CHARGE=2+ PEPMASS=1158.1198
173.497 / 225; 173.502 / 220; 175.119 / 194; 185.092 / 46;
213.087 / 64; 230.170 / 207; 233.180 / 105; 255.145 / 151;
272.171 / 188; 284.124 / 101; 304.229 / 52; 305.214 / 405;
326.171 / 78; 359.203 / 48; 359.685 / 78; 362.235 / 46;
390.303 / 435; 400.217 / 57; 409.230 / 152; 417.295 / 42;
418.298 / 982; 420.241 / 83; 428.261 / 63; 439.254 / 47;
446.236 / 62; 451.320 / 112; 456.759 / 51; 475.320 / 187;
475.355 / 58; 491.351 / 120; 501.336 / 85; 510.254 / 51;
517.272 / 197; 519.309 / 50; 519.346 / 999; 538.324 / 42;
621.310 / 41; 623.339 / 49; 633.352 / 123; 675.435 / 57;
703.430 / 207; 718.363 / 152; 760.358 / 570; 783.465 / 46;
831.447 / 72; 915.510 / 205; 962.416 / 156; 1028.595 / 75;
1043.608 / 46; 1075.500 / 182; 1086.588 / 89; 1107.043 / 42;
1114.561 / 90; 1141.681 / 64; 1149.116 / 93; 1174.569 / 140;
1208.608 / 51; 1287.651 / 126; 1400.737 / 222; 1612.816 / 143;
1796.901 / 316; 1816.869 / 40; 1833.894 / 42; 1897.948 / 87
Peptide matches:
1. [+304.2071]-LTPSPDIIVLSDNEASSPR [0.99]
Mods: a TMTpro tag on the N-terminus
Calculated monoisotopic mass: 2314.2341 Da
Share of listed intensity explained: 72%
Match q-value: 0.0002
Source protein: GATA zinc finger domain containing 2B (Gatad2b, A0A0G2JZR6)
Position in protein: 124-142
Organism: Rattus norvegicus
Precursor neutral mass: 2314.225 Da
Ion assignments:
173.497 / 225 <?>; 173.502 / 220 <?>; 175.119 / 194 <y1>; 185.092 / 46 <PS internal>;
213.087 / 64 <PD internal>; 230.170 / 207 <?>; 233.180 / 105 <?>; 255.145 / 151 <y2-NH3>;
272.171 / 188 <y2>; 284.124 / 101 <?>; 304.229 / 52 <?>; 305.214 / 405 <whole tag>;
326.171 / 78 <PDI internal>; 359.203 / 48 <y3>; 359.685 / 78 <?>; 362.235 / 46 <?>;
390.303 / 435 <a1>; 400.217 / 57 <?>; 409.230 / 152 <?>; 417.295 / 42 <?>;
418.298 / 982 <b1>; 420.241 / 83 <?>; 428.261 / 63 <?>; 439.254 / 47 <PDII internal>;
446.236 / 62 <y4>; 451.320 / 112 <?>; 456.759 / 51 <?>; 475.320 / 187 <?>;
475.355 / 58 <?>; 491.351 / 120 <a2>; 501.336 / 85 <b2-H2O>; 510.254 / 51 <PSPDI internal>;
517.272 / 197 <y5>; 519.309 / 50 <?>; 519.346 / 999 <b2>; 538.324 / 42 <PDIIV internal>;
621.310 / 41 <?>; 623.339 / 49 <PSPDII internal>; 633.352 / 123 <?>; 675.435 / 57 <a4>;
703.430 / 207 <b4>; 718.363 / 152 <?>; 760.358 / 570 <y7>; 783.465 / 46 <?>;
831.447 / 72 <?>; 915.510 / 205 <b6>; 962.416 / 156 <y9>; 1028.595 / 75 <b7>;
1043.608 / 46 <?>; 1075.500 / 182 <y10>; 1086.588 / 89 <?>; 1107.043 / 42 <?>;
1114.561 / 90 <?>; 1141.681 / 64 <b8>; 1149.116 / 93 <p-H2O^2+>; 1174.569 / 140 <y11>;
1208.608 / 51 <?>; 1287.651 / 126 <y12>; 1400.737 / 222 <y13>; 1612.816 / 143 <y15>;
1796.901 / 316 <y17>; 1816.869 / 40 <?>; 1833.894 / 42 <?>; 1897.948 / 87 <y18>

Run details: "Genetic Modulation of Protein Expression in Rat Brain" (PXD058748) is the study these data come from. The biological material was derived from Rattus norvegicus. Whole brain lysed in urea, Lys-C and trypsin digestion, 11-plex or 16-plex TMT labelling, offline basic reversed-phase fractionation, acidic LC-MS/MS on Orbitrap Fusion. Sample details: material: whole brain. Enzymatic digestion was performed using trypsin. Acquisition details: instrument Orbitrap Fusion, fragmentation HCD.